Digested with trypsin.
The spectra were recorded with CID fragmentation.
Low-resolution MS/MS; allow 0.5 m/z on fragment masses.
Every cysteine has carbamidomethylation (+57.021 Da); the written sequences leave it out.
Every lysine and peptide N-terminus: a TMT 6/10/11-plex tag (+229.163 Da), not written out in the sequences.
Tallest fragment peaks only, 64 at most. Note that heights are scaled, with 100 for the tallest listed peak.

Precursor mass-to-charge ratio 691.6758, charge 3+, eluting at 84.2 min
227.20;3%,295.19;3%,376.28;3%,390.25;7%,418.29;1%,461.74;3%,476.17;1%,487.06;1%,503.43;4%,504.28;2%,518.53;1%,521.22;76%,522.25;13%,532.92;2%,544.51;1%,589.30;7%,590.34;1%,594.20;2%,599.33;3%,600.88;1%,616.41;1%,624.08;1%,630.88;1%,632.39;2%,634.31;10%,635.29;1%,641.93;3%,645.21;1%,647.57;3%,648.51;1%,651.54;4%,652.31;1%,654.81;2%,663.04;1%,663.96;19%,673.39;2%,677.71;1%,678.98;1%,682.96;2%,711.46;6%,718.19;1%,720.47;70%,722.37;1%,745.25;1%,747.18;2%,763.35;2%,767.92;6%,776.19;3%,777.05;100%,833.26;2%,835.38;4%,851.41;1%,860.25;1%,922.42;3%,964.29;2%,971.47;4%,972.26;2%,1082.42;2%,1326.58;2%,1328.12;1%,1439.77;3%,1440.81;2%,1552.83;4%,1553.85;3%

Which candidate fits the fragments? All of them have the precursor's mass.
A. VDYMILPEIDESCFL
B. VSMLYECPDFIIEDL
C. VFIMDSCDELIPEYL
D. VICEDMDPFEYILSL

Candidate C.

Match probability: 99%
Annotated peaks:
- y2, 295.19
- y4, 521.22
- y4 isotope, 522.25
- b7-H2O²⁺, 532.92
- b3, 589.30
- b3 isotope, 590.34
- b8²⁺, 599.33
- y5, 634.31
- y5 isotope, 635.29
- b9²⁺, 663.96
- b10-H2O²⁺, 711.46
- b4 or b10²⁺, 720.47
- b11-H2O²⁺, 767.92
- b11²⁺, 777.05
- b5, 835.38
- b6, 922.42
- b14²⁺, 971.47
- b7, 1082.42
- b9, 1326.58
- b10, 1439.77
- b10 isotope, 1440.81
- b11, 1552.83
- b11 isotope, 1553.85